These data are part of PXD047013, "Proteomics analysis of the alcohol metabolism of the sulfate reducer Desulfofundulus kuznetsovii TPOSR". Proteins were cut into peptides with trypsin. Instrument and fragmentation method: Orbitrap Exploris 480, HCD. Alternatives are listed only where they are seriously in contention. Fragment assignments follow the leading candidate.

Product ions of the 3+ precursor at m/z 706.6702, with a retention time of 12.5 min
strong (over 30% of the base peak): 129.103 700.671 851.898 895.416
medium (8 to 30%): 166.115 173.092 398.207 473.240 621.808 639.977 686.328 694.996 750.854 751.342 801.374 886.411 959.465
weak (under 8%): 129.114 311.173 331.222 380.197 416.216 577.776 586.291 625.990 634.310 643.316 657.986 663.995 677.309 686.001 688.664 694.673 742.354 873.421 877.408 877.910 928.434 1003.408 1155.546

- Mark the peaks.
  895.416: y15^2+
700.671: prec-H2O^3+
851.898: y14^2+
801.374: y13^2+
639.977: y16^3+
621.808: y10^2+
750.854: y12^2+
686.328: y11^2+
473.240: y7^2+
886.411: y15-H2O^2+
166.115: y2^2+
959.465: y16^2+
398.207: b4-H2O
173.092: a2
586.291: y9^2+
928.434: y7-NH3
129.114: imm. R
380.197: y6^2+
577.776: y9-NH3^2+
742.354: y6-NH3
331.222: y2
416.216: b4
311.173: b3-H2O

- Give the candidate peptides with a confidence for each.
  EAKSTTEEAPEWGNQERR
How sure: 0.99